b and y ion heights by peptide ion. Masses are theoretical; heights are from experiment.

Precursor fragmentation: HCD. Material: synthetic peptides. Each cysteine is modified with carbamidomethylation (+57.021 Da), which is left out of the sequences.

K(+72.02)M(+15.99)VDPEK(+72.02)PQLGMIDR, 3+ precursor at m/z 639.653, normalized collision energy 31
175.12 / 82 [y1+];
290.15 / 9 [y2+];
348.16 / 30 [b2+];
403.23 / 18 [y3+];
447.23 / 29 [b3+];
465.25 / 64 [y8++];
494.74 / 3 [b7++];
534.27 / 29 [y4+];
543.26 / 14 [b8++];
562.25 / 74 [b4+];
565.31 / 8 [y9++];
591.29 / 71 [y5+];
659.31 / 7 [b5+];
663.83 / 1 [b10++];
704.38 / 41 [y6+];
788.35 / 30 [b6+];
814.41 / 8 [b13++];
832.43 / 12 [y7+];
929.49 / 100 [y8+];
988.47 / 21 [b7+];
1129.60 / 1 [y9+]

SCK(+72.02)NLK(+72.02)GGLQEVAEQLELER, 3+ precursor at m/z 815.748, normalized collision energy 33
175.12 / 100 [y1+];
248.07 / 46 [b2+];
304.16 / 23 [y2+];
417.25 / 46 [y3+];
546.29 / 20 [y4+];
757.40 / 23 [y13++];
787.43 / 16 [y6+];
893.94 / 13 [b15++];
916.47 / 19 [y7+];
932.45 / 18 [b7+];
987.51 / 67 [y8+];
989.47 / 19 [b8+];
1086.58 / 32 [y9+];
1215.62 / 15 [y10+];
1343.68 / 16 [y11+]

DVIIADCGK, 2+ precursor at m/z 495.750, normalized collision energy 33
147.11 / 32 [y1+];
204.13 / 10 [y2+];
215.10 / 60 [b2+];
328.19 / 18 [b3+];
332.16 / 2 [y6++];
364.16 / 53 [y3+];
479.19 / 32 [y4+];
550.23 / 100 [y5+];
663.31 / 87 [y6+];
776.40 / 49 [y7+]

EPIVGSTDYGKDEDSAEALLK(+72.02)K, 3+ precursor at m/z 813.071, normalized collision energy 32
147.11 / 37 [y1+];
227.10 / 32 [b2+];
340.19 / 6 [b3+];
347.23 / 71 [y2+];
422.76 / 3 [y7++];
439.26 / 13 [b4+];
460.31 / 41 [y3+];
496.28 / 4 [b5+];
573.40 / 19 [y4+];
644.43 / 22 [y5+];
696.32 / 2 [b13++];
709.87 / 2 [y12++];
738.38 / 14 [y13++];
773.48 / 20 [y6+];
819.91 / 18 [y14++];
844.51 / 5 [y7+];
877.43 / 11 [y15++];
897.39 / 2 [b17++];
927.95 / 4 [y16++];
931.55 / 14 [y8+];
932.91 / 4 [b18++];
962.45 / 1 [b9+];
971.47 / 8 [y17++];
989.45 / 2 [b19++];
999.98 / 100 [y18++];
1046.57 / 24 [y9+];
1049.51 / 27 [y19++];
1106.05 / 7 [y20++];
1154.58 / 1 [y21++];
1175.62 / 3 [y10+];
1418.74 / 2 [y12+];
1475.76 / 20 [y13+];
1638.82 / 3 [y14+];
1753.85 / 2 [y15+]

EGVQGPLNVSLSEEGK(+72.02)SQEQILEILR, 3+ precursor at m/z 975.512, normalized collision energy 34
175.12 / 82 [y1+];
187.07 / 18 [b2+];
286.14 / 12 [b3+];
288.20 / 51 [y2+];
401.29 / 43 [y3+];
414.20 / 10 [b4+];
530.33 / 50 [y4+];
643.41 / 64 [y5+];
756.50 / 43 [y6+];
795.40 / 10 [b8+];
884.56 / 45 [y7+];
894.47 / 16 [b9+];
981.50 / 14 [b10+];
1013.60 / 46 [y8+];
1141.66 / 33 [y9+];
1228.69 / 100 [y10+];
1439.70 / 15 [b14+];
1485.83 / 18 [y12+]

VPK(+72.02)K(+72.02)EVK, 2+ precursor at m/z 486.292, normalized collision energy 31
147.11 / 12 [y1+];
197.13 / 4 [b2+];
246.18 / 12 [y2+];
299.18 / 1 [b4++];
363.71 / 1 [b5++];
375.22 / 2 [y3+];
388.23 / 1 [y5++];
397.24 / 2 [b3+];
436.76 / 100 [y6++];
575.34 / 6 [y4+];
597.36 / 1 [b4+];
726.40 / 10 [b5+];
775.46 / 12 [y5+];
825.47 / 3 [b6+];
872.51 / 21 [y6+]

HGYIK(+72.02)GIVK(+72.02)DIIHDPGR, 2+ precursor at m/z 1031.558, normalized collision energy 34
175.12 / 14 [y1+];
195.09 / 19 [b2+];
329.19 / 100 [y3+];
358.15 / 23 [b3+];
444.22 / 4 [y4+];
471.24 / 11 [b4+];
581.28 / 6 [y5+];
671.35 / 12 [b5+];
694.36 / 3 [y6+];
728.37 / 4 [b6+];
796.44 / 1 [y13++];
807.45 / 9 [y7+];
841.46 / 9 [b7+];
922.47 / 6 [y8+];
934.52 / 1 [y15++];
940.53 / 4 [b8+];
1122.59 / 7 [y9+];
1140.64 / 4 [b9+];
1221.66 / 9 [y10+];
1255.67 / 7 [b10+];
1334.74 / 3 [y11+];
1368.75 / 3 [b11+];
1391.76 / 18 [y12+];
1481.84 / 2 [b12+];
1591.88 / 11 [y13+];
1618.90 / 2 [b13+];
1704.96 / 4 [y14+];
1733.92 / 7 [b14+];
1868.03 / 2 [y15+];
1925.05 / 2 [y16+]

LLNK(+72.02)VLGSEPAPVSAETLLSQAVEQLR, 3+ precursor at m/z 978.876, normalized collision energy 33
175.12 / 24 [y1+];
227.18 / 5 [b2+];
288.20 / 14 [y2+];
341.22 / 6 [b3+];
358.21 / 1 [y6++];
416.26 / 21 [y3+];
541.33 / 23 [b4+];
545.30 / 34 [y4+];
562.32 / 1 [b10++];
640.40 / 28 [b5+];
644.37 / 27 [y5+];
646.37 / 4 [b12++];
695.90 / 2 [b13++];
715.41 / 35 [y6+];
739.42 / 3 [b14++];
753.49 / 17 [b6+];
810.51 / 7 [b7+];
822.45 / 1 [y15++];
839.46 / 1 [b16++];
843.47 / 30 [y7+];
870.98 / 1 [y16++];
889.98 / 1 [b17++];
897.54 / 5 [b8+];
930.50 / 100 [y8+];
946.52 / 2 [b18++];
955.02 / 1 [y18++];
1026.58 / 20 [b9+];
1043.58 / 66 [y9+];
1046.58 / 2 [b20++];
1123.64 / 1 [b10+];
1156.67 / 21 [y10+];
1194.67 / 20 [b11+];
1195.66 / 13 [b23++];
1197.65 / 1 [y23++];
1257.72 / 22 [y11+];
1386.76 / 13 [y12+];
1390.79 / 4 [b13+];
1457.80 / 7 [y13+];
1477.83 / 1 [b14+];
1544.83 / 11 [y14+];
1643.90 / 2 [y15+];
1740.95 / 6 [y16+]

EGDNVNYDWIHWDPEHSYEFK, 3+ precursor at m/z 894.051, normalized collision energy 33
147.11 / 84 [y1+];
294.18 / 51 [y2+];
423.22 / 18 [y3+];
515.21 / 21 [b5+];
586.29 / 22 [y4+];
673.32 / 30 [y5+];
737.82 / 31 [y11++];
810.38 / 32 [y6+];
1036.47 / 100 [y8+];
1083.47 / 63 [y16++];
1151.50 / 74 [y9+];
1337.58 / 49 [y10+];
1474.64 / 70 [y11+]